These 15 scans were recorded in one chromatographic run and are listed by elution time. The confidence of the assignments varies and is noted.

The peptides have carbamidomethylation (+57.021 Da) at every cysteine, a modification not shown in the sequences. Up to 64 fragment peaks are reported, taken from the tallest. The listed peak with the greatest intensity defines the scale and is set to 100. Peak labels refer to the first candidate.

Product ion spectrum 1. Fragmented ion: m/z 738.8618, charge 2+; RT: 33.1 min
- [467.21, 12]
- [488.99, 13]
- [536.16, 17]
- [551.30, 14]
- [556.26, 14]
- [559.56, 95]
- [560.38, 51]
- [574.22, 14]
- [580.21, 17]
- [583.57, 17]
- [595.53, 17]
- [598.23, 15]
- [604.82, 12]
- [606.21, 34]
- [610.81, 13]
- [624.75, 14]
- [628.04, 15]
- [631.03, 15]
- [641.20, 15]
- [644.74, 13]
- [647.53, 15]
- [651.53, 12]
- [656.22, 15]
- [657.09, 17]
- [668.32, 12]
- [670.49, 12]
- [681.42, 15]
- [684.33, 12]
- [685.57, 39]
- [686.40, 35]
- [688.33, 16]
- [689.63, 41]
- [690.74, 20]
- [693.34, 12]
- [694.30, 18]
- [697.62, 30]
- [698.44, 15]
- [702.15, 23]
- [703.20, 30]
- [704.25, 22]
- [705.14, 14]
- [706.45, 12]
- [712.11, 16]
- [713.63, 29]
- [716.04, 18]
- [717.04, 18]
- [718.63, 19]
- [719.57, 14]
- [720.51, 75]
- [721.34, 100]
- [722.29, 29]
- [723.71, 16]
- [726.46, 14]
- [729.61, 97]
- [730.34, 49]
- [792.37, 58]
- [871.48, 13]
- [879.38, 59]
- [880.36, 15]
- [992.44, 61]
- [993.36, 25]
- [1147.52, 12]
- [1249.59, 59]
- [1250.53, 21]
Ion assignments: 606.21 is y6; 792.37 is y8 +GE; 879.38 is y9 +S; 992.44 is y10 +L; 1249.59 is y13 +GSI; 689.63 is y14^2 +Q; 598.23 is b6; 871.48 is b9 +SGE; 467.21 is b5-H2O; 668.32 is b7-NH3; 729.61 is prec-H2O^2; 880.36 is y9 M+1; 993.36 is y10 M+1; 1250.53 is y13 M+1
First choice: VQGSILSGEGGDETK (90%)
Theoretical neutral mass: 1475.7104 Da
Precursor error: -0.9 ppm
Cleavage: one end was not made by the enzyme

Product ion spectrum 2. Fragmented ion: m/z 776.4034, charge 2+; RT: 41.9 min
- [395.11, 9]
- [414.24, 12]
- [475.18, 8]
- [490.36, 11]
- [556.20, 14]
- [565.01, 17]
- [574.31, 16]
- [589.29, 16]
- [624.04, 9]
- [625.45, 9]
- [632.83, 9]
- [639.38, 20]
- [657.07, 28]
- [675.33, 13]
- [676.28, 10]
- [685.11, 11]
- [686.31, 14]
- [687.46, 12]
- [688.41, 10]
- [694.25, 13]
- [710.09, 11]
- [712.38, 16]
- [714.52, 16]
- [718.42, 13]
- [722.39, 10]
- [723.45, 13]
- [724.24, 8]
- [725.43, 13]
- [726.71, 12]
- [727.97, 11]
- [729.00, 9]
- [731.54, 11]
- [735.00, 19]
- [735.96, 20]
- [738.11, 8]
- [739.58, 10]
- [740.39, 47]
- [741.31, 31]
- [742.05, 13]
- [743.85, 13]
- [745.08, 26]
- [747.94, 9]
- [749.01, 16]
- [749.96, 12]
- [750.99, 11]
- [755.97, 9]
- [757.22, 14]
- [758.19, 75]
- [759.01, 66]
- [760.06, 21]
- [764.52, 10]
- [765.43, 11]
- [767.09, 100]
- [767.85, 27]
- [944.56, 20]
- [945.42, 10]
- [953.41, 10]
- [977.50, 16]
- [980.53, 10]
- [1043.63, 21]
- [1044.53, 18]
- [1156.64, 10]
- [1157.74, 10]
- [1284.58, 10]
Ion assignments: 414.24 is y4; 574.31 is y5 +C; 944.56 is y8 +EQL; 1043.63 is y9 +V; 1156.64 is y10 +I; 1284.58 is y11 +Q; 395.11 is b3 +EHQ; 977.50 is b8; 490.36 is b4-H2O; 589.29 is b5-H2O; 718.42 is b6-H2O; 767.09 is prec-H2O^2; 945.42 is y8 M+1
First choice: EHQIVEQLCPGLK with an M+1 precursor (99%)
Theoretical neutral mass: 1549.7923 Da

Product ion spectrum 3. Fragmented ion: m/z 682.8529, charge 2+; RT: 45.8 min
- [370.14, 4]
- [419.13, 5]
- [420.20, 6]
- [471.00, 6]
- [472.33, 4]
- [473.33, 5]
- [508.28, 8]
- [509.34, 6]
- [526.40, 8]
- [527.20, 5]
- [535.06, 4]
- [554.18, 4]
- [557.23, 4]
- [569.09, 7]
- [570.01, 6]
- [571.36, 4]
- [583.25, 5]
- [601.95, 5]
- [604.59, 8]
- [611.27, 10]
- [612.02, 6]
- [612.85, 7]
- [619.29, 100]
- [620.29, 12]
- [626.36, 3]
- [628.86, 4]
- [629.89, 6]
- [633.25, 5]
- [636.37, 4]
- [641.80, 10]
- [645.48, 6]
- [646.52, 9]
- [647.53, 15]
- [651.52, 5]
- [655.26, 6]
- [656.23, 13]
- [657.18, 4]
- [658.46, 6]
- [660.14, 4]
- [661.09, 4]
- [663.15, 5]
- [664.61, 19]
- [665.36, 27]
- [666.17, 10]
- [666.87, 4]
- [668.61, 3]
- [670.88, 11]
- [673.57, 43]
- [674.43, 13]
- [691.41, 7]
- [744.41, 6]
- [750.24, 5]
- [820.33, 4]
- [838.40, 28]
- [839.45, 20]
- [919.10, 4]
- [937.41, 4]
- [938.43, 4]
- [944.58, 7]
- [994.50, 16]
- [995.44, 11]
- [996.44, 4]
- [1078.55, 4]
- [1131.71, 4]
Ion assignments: 620.29 is y5; 691.41 is y6 +A; 838.40 is y7 +F; 937.41 is y8 +V; 994.50 is y9 +G; 611.27 is y12^2 +GGL; 526.40 is b7; 744.41 is b9 +FA; 820.33 is y7-H2O; 508.28 is b7-H2O; 673.57 is prec-H2O^2; 995.44 is y9 M+1
First choice: AAGGLGVFANTETR with an M+1 precursor (99%)
Theoretical neutral mass: 1362.6892 Da

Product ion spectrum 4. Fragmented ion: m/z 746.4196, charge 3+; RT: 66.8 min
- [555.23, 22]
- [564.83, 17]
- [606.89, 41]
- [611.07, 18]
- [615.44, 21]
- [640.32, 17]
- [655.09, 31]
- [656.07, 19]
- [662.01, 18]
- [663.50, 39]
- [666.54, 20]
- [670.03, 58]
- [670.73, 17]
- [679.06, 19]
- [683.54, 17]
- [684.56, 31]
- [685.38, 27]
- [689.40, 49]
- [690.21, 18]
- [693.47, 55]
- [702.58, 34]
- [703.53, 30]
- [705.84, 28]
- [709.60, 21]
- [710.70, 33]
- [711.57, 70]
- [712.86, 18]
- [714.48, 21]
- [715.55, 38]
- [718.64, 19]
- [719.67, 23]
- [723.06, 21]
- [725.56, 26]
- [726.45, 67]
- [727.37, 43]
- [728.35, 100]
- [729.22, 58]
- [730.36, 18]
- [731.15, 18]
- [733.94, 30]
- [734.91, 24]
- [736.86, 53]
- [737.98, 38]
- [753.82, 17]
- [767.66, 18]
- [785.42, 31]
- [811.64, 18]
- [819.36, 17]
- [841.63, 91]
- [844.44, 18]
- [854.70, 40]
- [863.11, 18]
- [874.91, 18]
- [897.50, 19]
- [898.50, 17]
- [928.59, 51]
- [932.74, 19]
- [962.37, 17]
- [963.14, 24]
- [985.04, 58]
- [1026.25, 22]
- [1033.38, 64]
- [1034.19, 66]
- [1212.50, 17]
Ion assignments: 564.83 is y10^2; 670.73 is y12^2 +PN; 841.63 is y14^2 +WR; 897.50 is b7; 710.70 is b12^2; 767.66 is b13^2 +L
First choice: AIQELWRPNPSQLTLLQTK with an M+1 precursor (98%)
Theoretical neutral mass: 2235.2376 Da

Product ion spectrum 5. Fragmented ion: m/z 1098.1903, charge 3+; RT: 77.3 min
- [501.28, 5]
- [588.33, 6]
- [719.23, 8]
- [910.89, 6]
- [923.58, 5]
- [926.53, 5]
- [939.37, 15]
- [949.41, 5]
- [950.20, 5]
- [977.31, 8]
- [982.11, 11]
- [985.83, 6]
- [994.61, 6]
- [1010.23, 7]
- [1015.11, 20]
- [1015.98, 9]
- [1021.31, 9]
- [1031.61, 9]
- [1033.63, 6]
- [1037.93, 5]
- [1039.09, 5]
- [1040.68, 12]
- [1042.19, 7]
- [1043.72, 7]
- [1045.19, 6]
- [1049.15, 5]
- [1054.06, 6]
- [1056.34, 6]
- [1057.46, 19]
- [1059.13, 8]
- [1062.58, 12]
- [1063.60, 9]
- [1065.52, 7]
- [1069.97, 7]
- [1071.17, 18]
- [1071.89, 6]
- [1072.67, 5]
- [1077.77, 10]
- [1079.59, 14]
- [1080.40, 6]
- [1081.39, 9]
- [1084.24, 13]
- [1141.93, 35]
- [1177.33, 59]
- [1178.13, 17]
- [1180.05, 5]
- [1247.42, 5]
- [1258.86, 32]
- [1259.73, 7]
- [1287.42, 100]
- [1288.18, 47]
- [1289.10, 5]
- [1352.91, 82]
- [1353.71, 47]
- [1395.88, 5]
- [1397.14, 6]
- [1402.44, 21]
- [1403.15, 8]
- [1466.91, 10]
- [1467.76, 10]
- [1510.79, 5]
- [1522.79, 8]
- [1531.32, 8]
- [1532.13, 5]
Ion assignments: 501.28 is y4; 926.53 is y16^2; 1033.63 is y18^2 +DV; 1084.24 is y19^2 +T; 1141.93 is y20^2 +D; 1177.33 is y21^2 +A; 1258.86 is y22^2 +Y; 1287.42 is y23^2 +G; 1352.91 is y24^2 +M; 1402.44 is y25^2 +V; 1466.91 is y26^2 +E; 588.33 is b5; 719.23 is b6 +M; 939.37 is b8 +GY; 1010.23 is b9 +A
First choice: ACQEVMGYADTDVAEFVYTNKPSVDQLIK with an M+1 precursor (90%)
Theoretical neutral mass: 3290.5475 Da

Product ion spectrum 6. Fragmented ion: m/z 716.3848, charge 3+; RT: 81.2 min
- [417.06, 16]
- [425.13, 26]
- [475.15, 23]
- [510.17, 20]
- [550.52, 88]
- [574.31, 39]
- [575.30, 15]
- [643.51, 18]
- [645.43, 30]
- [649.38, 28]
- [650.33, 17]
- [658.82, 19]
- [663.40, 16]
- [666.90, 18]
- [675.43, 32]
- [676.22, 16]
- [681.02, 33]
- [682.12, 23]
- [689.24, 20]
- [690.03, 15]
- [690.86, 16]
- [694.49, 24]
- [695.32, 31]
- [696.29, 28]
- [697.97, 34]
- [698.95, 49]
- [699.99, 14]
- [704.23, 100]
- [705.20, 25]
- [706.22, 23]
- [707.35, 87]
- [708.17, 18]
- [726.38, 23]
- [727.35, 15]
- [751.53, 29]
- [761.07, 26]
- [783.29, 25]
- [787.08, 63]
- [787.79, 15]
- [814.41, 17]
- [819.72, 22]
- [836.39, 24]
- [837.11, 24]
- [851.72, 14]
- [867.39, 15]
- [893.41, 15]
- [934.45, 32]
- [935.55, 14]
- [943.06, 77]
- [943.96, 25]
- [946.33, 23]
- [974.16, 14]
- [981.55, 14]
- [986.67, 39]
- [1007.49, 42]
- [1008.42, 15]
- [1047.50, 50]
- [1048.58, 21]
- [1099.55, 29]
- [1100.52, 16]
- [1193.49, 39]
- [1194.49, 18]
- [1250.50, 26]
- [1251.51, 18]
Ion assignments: 475.15 is y4; 574.31 is y5 +V; 645.43 is y6 +A; 1099.55 is y10; 550.52 is y10^2; 981.55 is y18^2; 510.17 is b5; 934.45 is b9; 1047.50 is b10 +I; 695.32 is b13^2 +PED; 751.53 is b14^2 +L; 787.08 is b15^2 +A; 836.39 is b16^2 +V; 893.41 is b17^2 +N; 943.06 is b18^2 +V; 986.67 is b19^2 +S; 575.30 is y5 M+1; 935.55 is b9 M+1; 1048.58 is b10 M+1; 1100.52 is y10 M+1
First choice: SPPDIPVVEIPEDLAVNVSR with an M+1 precursor (90%)
Theoretical neutral mass: 2145.1317 Da

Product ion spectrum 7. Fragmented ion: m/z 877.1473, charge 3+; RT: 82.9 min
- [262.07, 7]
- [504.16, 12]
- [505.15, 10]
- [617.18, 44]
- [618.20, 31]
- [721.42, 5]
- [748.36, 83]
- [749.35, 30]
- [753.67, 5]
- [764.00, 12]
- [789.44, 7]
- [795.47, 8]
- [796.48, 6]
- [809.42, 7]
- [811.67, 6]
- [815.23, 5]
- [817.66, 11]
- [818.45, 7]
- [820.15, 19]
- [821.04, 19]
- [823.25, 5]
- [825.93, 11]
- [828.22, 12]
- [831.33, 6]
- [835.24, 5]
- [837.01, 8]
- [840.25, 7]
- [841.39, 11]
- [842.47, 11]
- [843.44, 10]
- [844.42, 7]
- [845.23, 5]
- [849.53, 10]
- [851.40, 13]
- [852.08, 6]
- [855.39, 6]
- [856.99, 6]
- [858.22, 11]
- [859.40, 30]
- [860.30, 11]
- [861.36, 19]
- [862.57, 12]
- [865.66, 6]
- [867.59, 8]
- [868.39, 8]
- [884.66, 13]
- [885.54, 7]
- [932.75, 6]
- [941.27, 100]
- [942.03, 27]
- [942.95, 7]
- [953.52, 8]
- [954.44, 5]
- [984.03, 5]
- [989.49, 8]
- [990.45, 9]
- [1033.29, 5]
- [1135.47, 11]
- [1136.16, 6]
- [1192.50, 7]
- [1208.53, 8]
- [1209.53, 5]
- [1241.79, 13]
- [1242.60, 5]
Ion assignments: 748.36 is y7; 861.36 is y8 +I; 989.49 is y9 +Q; 764.00 is b14^2; 884.66 is b16^2 +LQ; 941.27 is b17^2 +I; 1033.29 is b19^2 +PS; 1135.47 is b21^2 +GF; 749.35 is y7 M+1
First choice: FDIIVVKDPELAADLQIPSGFNVK with an M+1 precursor (90%)
Theoretical neutral mass: 2627.4211 Da

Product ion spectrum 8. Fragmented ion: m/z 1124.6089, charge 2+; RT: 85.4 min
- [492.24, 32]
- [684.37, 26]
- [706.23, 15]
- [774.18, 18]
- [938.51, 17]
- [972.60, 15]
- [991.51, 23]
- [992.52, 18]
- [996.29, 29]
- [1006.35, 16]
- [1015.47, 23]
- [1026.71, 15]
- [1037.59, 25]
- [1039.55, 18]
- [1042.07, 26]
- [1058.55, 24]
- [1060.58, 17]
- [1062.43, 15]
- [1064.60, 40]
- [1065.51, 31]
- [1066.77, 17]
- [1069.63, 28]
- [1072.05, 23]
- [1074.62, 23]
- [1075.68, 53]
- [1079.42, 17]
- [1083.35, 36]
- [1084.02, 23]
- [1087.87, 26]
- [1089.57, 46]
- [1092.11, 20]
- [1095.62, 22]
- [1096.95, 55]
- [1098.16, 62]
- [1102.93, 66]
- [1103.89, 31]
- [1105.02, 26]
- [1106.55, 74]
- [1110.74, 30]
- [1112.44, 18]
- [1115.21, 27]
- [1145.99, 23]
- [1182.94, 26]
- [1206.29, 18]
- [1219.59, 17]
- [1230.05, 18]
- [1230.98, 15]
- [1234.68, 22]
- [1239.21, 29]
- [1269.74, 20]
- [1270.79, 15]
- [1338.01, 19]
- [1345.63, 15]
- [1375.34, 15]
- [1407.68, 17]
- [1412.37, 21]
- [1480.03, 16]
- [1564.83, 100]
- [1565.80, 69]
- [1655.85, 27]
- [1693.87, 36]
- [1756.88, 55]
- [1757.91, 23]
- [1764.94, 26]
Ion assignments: 492.24 is y4; 991.51 is y9; 1219.59 is y11 +VE; 1564.83 is y14 +PFT; 1693.87 is y15 +E; 1764.94 is y16 +A; 1039.55 is y19^2 +TLV; 1089.57 is y20^2 +V; 684.37 is b7; 1655.85 is b16; 1756.88 is b17 +T; 992.52 is y9 M+1; 1565.80 is y14 M+1; 1757.91 is b17 M+1
First choice: AVTLVAEPFTVEN[Deamidated]GLLTPTFK (95%)
Theoretical neutral mass: 2247.2039 Da
Precursor error: -0.3 ppm

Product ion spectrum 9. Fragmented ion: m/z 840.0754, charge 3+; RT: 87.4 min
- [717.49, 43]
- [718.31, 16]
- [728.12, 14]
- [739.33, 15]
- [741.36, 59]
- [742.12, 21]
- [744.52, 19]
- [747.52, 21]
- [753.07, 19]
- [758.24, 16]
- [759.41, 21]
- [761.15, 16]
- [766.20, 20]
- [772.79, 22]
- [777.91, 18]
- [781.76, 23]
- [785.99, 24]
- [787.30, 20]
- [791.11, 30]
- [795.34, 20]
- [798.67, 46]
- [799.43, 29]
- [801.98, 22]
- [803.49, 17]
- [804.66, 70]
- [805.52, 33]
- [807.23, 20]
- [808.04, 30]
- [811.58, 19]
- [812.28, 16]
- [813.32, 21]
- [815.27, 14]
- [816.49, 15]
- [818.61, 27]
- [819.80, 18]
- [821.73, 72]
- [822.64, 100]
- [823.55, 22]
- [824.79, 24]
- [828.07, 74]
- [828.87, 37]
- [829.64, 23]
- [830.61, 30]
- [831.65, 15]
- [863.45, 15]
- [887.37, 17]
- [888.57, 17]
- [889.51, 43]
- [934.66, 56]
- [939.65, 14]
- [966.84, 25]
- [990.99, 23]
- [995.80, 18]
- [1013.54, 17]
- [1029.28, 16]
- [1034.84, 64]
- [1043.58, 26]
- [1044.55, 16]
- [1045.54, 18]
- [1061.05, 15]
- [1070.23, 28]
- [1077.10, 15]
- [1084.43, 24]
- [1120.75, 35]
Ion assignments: no ion series assigned
First choice: unassigned

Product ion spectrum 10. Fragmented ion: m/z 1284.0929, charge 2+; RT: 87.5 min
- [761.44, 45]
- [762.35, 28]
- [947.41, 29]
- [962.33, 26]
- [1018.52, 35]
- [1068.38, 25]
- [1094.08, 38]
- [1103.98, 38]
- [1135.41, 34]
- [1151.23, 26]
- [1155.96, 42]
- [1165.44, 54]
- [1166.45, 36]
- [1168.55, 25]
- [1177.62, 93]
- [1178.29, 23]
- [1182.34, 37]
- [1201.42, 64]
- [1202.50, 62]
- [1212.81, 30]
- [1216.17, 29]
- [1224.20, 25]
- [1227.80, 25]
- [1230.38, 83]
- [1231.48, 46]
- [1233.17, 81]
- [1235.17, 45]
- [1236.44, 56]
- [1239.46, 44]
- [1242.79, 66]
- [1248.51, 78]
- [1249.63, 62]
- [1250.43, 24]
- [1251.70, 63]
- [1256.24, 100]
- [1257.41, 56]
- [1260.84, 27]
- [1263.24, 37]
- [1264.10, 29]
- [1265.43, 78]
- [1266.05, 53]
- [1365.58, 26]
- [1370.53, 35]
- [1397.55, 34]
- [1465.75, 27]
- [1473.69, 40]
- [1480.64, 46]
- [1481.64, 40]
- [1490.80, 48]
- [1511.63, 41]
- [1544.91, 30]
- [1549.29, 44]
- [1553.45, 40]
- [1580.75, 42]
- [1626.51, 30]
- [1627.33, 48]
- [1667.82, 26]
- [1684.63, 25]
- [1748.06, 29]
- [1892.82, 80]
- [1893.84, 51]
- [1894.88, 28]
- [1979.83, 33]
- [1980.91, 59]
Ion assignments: 761.44 is y7; 947.41 is y8 +W; 1018.52 is y9 +A; 1165.44 is y10 +F; 1236.44 is y11 +A; 1365.58 is y12 +E; 1480.64 is y13 +D; 1892.82 is y16 +PEW; 1979.83 is y17 +S; 1177.62 is y21^2; 1201.42 is b11; 1168.55 is y21-H2O^2; 1068.38 is b10-H2O; 762.35 is y7 M+1; 1166.45 is y10 M+1; 1202.50 is b11 M+1; 1481.64 is y13 M+1; 1893.84 is y16 M+1
First choice: IVSTGESPEWDEAFAWAFDSPPK with an M+1 precursor (90%)
Theoretical neutral mass: 2565.1700 Da

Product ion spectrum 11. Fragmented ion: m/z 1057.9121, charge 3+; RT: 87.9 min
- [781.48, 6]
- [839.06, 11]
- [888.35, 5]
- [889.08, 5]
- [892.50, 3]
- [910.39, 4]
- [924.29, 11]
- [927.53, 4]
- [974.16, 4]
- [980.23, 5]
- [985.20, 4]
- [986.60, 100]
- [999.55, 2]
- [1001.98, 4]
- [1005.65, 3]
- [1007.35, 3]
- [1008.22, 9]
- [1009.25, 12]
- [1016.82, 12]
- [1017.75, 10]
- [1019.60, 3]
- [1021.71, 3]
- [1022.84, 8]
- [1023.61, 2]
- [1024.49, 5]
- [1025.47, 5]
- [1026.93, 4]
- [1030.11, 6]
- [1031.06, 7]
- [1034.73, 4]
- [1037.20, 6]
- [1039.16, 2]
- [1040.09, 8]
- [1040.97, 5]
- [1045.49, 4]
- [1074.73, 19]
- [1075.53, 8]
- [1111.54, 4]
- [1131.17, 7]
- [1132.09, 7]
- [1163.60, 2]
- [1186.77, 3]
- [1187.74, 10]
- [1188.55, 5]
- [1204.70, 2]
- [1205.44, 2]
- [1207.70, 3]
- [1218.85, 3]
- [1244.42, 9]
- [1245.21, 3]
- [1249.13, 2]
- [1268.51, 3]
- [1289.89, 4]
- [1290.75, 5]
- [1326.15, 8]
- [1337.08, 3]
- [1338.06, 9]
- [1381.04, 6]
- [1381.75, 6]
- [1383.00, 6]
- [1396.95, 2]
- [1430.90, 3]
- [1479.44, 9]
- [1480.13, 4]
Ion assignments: 927.53 is y9; 781.48 is y15^2; 839.06 is y16^2 +D; 924.29 is y18^2 +AV; 1016.82 is y20^2 +SV; 1074.73 is y21^2 +D; 1131.17 is y22^2 +L; 1187.74 is y23^2 +L; 1244.42 is y24^2 +L; 986.60 is y28^3; 1005.65 is b9-H2O; 1207.70 is b11-H2O; 1008.22 is b19^2 or y20-H2O^2
First choice: LTPVSWLLLDSVAVDGHPNQTPIVLAATSR with an M+1 precursor (90%)
Theoretical neutral mass: 3169.7135 Da

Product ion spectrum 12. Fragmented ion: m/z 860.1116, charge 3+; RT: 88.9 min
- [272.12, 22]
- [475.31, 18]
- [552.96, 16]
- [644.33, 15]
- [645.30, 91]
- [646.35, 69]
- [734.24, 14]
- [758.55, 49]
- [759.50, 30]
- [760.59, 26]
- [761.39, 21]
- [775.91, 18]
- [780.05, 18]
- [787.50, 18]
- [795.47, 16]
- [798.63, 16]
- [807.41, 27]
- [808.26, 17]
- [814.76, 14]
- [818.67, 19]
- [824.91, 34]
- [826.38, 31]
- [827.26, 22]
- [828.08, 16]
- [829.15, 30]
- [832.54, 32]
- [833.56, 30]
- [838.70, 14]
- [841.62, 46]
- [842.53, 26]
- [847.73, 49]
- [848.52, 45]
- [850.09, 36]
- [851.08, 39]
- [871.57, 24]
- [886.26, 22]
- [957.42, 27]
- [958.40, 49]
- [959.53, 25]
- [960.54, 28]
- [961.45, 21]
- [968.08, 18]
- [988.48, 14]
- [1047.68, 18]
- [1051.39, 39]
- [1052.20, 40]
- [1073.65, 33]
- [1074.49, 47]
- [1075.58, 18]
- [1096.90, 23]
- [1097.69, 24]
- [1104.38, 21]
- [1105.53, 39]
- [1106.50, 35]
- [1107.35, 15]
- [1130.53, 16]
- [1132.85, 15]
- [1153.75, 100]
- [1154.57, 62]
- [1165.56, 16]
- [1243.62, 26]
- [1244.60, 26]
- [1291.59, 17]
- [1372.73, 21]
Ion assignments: 272.12 is y2 +PR; 644.33 is y5 +CVL; 807.41 is y6 +Y; 824.91 is y13^2; 780.05 is b15^2; 886.26 is b17^2 +VL; 1047.68 is b19^2 +YC; 1096.90 is b20^2 +V; 1153.75 is b21^2 +L; 958.40 is b18-H2O^2; 808.26 is y6 M+1
First choice: AGTLNGLSSQEQIQMVLYCVLPR with an M+1 precursor (60%)

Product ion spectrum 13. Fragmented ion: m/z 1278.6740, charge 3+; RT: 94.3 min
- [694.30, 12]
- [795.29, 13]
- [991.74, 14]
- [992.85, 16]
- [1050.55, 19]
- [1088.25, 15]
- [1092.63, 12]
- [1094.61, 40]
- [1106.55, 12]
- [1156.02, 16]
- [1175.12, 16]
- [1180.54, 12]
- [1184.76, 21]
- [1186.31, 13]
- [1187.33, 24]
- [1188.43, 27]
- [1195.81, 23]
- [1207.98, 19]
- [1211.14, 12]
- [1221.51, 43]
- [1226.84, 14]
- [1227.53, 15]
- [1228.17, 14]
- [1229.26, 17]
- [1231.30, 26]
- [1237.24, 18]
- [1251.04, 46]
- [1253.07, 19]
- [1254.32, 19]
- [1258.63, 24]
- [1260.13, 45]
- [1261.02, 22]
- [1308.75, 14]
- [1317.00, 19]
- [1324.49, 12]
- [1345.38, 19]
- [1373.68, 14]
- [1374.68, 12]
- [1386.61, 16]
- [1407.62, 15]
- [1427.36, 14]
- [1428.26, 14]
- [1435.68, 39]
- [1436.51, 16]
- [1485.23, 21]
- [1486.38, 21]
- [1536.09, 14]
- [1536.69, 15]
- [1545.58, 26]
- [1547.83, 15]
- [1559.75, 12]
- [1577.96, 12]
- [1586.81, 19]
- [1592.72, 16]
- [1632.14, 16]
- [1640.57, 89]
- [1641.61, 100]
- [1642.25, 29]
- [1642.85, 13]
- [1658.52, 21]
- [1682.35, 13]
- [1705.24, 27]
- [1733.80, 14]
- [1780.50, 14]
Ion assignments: 1373.68 is y13; 992.85 is y18^2; 1050.55 is y19^2 +D; 1106.55 is y20^2 +I; 1156.02 is y21^2 +V; 1435.68 is y26^2; 1640.57 is y30^2; 1705.24 is y31^2 +E; 1092.63 is b9; 1407.62 is b12 +DVT; 1733.80 is b15 +NVI; 1258.63 is b22^2; 1221.51 is b21-H2O^2 or b21-NH3^2; 1485.23 is b26^2 or y27^2; 1374.68 is y13 M+1
First choice: LYFEPLTVEDVTNVIDLERPDGIIVQYGGQTPLK with an M+2 precursor (80%); or LYFEPLTVEDVTN[Deamidated]VIDLERPDGIIVQYGGQTPLK with an M+1 precursor (5%)
Either deamidation, or the instrument picked a heavier isotope.

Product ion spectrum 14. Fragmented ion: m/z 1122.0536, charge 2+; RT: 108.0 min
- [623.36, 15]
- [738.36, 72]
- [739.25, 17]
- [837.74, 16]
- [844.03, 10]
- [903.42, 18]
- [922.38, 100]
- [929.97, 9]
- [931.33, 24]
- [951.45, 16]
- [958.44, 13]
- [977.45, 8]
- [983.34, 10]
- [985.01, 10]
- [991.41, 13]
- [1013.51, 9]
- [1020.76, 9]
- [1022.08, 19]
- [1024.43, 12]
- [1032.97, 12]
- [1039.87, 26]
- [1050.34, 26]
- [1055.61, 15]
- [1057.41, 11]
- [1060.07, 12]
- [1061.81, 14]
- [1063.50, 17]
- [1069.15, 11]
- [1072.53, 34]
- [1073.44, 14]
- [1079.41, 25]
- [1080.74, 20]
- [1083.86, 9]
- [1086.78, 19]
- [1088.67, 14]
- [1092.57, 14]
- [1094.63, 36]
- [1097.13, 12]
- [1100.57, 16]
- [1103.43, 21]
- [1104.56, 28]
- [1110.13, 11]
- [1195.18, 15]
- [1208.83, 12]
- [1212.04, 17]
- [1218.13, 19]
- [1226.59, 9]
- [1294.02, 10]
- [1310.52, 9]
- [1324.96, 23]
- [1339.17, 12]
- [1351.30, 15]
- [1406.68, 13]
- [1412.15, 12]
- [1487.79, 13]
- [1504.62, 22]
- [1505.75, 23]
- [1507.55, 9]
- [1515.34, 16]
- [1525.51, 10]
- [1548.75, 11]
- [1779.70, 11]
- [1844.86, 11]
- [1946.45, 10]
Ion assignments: 623.36 is y6; 738.36 is y7 +D; 1079.41 is y10 +EIV; 1050.34 is b9; 1504.62 is b13; 1844.86 is b16 +DPQ; 739.25 is y7 M+1; 1505.75 is b13 M+1
First choice: SMLEELESMLEIVDPQPPGK with an M+1 precursor (60%)

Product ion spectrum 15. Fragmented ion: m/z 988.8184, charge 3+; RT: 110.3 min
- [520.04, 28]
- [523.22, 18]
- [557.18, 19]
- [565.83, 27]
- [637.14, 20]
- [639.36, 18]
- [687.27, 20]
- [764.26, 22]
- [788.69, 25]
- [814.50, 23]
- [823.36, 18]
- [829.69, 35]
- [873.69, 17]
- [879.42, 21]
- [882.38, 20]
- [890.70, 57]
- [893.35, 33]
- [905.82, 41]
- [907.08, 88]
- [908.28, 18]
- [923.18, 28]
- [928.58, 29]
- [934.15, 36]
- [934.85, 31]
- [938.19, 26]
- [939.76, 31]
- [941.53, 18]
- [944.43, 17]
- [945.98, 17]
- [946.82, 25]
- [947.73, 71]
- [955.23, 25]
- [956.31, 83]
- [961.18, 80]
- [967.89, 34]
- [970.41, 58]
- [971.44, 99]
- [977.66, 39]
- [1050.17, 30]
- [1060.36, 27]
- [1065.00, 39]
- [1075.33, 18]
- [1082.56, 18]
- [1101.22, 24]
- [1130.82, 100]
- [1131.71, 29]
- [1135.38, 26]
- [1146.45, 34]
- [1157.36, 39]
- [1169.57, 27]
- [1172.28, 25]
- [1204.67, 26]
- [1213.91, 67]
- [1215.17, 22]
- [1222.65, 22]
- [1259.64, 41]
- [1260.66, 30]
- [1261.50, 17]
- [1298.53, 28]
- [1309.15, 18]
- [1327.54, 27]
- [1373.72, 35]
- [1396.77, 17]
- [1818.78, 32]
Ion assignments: 1130.82 is y10; 565.83 is y10^2; 1259.64 is y11 +E; 971.44 is y19^2; 893.35 is b8; 1222.65 is b11 +ESL; 1050.17 is b21-H2O^2; 1131.71 is y10 M+1; 1260.66 is y11 M+1
First choice: SDDM[Oxidation]APLFESLAAAGVLEPDAVLLSEMR with an M+1 precursor (20%); or SDDMAPLFESLAAAGVLEPDAVLLSEM[Oxidation]R with an M+1 precursor (5%)
Localization is not certain.

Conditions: Cleaved with trypsin. Fragmentation: CID. Low-resolution MS/MS; allow 0.5 m/z on fragment masses.